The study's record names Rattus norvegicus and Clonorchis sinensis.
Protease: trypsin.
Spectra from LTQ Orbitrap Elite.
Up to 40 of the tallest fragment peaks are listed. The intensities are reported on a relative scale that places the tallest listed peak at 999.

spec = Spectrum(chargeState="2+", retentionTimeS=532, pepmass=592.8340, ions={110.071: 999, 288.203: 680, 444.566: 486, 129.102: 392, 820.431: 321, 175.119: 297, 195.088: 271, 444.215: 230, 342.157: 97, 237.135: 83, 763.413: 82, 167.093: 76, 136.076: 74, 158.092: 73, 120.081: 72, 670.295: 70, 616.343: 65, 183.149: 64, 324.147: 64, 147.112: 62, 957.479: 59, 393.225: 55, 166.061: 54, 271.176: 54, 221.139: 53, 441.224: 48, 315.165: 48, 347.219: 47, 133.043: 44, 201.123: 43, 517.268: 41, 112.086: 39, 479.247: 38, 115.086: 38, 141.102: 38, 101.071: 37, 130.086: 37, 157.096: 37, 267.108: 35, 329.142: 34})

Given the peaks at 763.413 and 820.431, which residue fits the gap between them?
Between the peaks lies a gap of 57.018, matching glycine (G), for which the residue mass is 57.021.

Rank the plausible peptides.
KVHGFVGGDIR
Assignment confidence: 0.99

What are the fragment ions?
110.07 imm(H); 288.20 y_2; 129.10 int(VG-CO); 820.43 y_8; 175.12 y_1; 195.09 int(HG); 342.16 int(HGF); 237.14 int(VH); 763.41 y_7; 167.09 int(HG-CO); 158.09 y_1-NH3; 120.08 imm(F); 616.34 y_6; 957.48 y_9; 271.18 y_2-NH3; 441.22 int(VHGF); 347.22 b_3-H2O; 517.27 y_5; 112.09 imm(R-NH3); 479.25 y_9^2+; 157.10 int(VG)

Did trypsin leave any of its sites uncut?
missed=1; after K1.

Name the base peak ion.
That's imm(H) at m/z 110.071, in other words the immonium ion of histidine.